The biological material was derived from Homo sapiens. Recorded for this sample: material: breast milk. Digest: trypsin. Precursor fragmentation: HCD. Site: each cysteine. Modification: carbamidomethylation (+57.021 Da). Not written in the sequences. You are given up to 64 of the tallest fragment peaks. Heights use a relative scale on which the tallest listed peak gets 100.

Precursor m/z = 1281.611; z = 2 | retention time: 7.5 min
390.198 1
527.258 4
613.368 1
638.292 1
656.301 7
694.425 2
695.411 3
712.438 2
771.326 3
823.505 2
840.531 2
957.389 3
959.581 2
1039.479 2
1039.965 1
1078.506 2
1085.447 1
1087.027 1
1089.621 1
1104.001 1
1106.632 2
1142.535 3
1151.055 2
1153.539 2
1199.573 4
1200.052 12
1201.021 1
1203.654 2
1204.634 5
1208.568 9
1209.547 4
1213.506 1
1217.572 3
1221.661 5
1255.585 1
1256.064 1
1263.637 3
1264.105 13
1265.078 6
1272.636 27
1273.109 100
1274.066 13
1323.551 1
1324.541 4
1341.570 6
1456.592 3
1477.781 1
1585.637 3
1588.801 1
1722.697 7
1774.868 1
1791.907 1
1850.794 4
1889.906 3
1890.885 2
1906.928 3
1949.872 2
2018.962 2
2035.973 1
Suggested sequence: QKVEKVKHEDQQQGEDEHQDK
Estimated probability: 99%
Formula: C105H168N34O41 | Monoisotopic mass: 2561.2106 Da | Explained intensity: 76% | Cleavages seen: 19 of 20 | Protein: Beta-casein (CSN2, P05814) | Protein positions: 34-54 | Species: Homo sapiens | Observed mass: 2561.207 Da
Marked peaks: {"1273.109": "parent-17^2", "1200.052": "b20-17^2", "1208.568": "b20^2", "1722.697": "y14", "656.301": "y5", "1341.570": "y11", "1221.661": "b10", "1204.634": "b10-17", "1850.794": "y15", "527.258": "y4", "1324.541": "y11-17", "1142.535": "b19-17^2", "1906.928": "b16", "1889.906": "b16-17", "695.411": "b6-17", "957.389": "y8", "1456.592": "y12", "1217.572": "y20^2", "771.326": "y6", "1585.637": "y13", "694.425": "b6-18", "712.438": "b6", "840.531": "b7", "823.505": "b7-17", "1151.055": "b19^2", "1949.872": "y16", "1106.632": "b9", "1153.539": "y19^2", "2018.962": "b17-17", "1039.479": "y17^2", "959.581": "b8-18", "1078.506": "b18-17^2", "1203.654": "b10-18", "1087.027": "b18^2", "390.198": "y3", "1323.551": "y11-18", "1104.001": "y18^2", "1085.447": "y9", "1588.801": "b13-17", "613.368": "b5", "638.292": "y5-18", "1791.907": "b15", "1213.506": "y10", "1774.868": "b15-17", "2035.973": "b17", "1477.781": "b12", "1089.621": "b9-17"}